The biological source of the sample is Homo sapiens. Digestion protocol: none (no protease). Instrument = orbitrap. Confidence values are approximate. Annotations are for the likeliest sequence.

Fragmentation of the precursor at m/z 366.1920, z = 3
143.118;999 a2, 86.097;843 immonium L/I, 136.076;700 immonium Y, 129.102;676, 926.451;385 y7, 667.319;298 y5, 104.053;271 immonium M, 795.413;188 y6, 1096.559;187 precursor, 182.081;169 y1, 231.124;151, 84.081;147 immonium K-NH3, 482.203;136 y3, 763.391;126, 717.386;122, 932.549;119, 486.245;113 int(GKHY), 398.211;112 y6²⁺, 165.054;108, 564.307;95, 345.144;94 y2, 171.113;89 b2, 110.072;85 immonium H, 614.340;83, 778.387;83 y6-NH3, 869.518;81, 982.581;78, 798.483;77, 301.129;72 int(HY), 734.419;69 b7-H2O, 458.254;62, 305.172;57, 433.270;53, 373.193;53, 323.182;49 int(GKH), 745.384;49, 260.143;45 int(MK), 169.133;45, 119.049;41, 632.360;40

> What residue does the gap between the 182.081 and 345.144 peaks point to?
The residue matching the gap of 163.063 is tyrosine (Y), residue mass 163.063.

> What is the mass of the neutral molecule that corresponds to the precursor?
Subtract 1.00728 from the m/z and multiply the result by 3: 1095.554 Da.

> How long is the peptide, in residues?
The peptide is 9 residues long.

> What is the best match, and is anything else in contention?
- GLMKGKHYY, 99%

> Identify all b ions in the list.
b2.

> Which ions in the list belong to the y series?
y1, y2, y3, y5, y6 and y7.

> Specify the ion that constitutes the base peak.
m/z 143.118 is labelled a2, which refers to the first 2 residues (GL), charge 1+, minus CO.

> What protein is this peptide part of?
ATP-dependent RNA helicase DDX1 (DDX1, Q92499), residues 127 to 135.